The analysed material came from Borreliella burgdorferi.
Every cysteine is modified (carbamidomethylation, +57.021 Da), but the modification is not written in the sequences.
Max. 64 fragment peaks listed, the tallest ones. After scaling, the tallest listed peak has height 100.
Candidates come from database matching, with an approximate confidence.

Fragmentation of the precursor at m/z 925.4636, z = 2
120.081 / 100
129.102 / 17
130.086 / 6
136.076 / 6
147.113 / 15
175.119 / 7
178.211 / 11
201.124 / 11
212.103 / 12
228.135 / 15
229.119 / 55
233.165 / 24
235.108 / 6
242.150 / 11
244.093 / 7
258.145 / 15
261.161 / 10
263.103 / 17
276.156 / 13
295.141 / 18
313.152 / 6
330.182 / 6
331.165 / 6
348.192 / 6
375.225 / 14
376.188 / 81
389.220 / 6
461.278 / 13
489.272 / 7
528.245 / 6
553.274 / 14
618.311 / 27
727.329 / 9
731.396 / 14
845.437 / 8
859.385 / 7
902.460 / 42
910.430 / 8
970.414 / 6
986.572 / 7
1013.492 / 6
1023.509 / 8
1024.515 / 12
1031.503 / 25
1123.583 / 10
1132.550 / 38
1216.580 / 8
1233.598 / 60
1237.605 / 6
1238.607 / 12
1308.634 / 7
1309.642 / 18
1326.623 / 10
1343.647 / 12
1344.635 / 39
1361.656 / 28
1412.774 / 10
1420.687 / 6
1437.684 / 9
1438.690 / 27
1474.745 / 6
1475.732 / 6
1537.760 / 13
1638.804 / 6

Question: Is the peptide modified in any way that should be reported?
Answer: Yes, this peptide has deamidation on N2.

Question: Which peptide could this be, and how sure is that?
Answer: IN[Deamidated]FIQTTEGNLNEVEK, probability 0.99

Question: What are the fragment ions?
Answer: imm F at 120.081 | b3 at 376.188 | y11 at 1233.598 | b2 at 229.119 | y8 at 902.460 | y12-NH3 at 1344.635 | y10 at 1132.550 | y12 at 1361.656 | y5 at 618.311 | y9 at 1031.503 | int(FI-CO) at 233.165 | y1-H2O at 129.102 | int(N[Deamidated]F) at 263.103 | int(NL) at 228.135 | y2-H2O at 258.145 | y1 at 147.113 | y6 at 731.396 | y3 at 375.225 | a4 at 461.278 | y2 at 276.156 | y12-H2O at 1343.647 | a2 at 201.124 | int(IQ) at 242.150 | int(FI) at 261.161 | y7 at 845.437 | y11-NH3 at 1216.580 | b4 at 489.272 | int(NE) at 244.093 | y9-H2O at 1013.492 | y13 isotope at 1475.732 | int(N[Deamidated]F-CO) at 235.108 | int(QTT-H2O) at 313.152 | a3 at 348.192 | int(QTT) at 331.165 | y1-NH3 at 130.086 | int(FIQ) at 389.220 | y13 at 1474.745

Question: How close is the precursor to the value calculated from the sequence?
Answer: The calculated m/z is 925.4625, so the error is +1.1 ppm.

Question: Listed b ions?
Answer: b2, b3 and b4.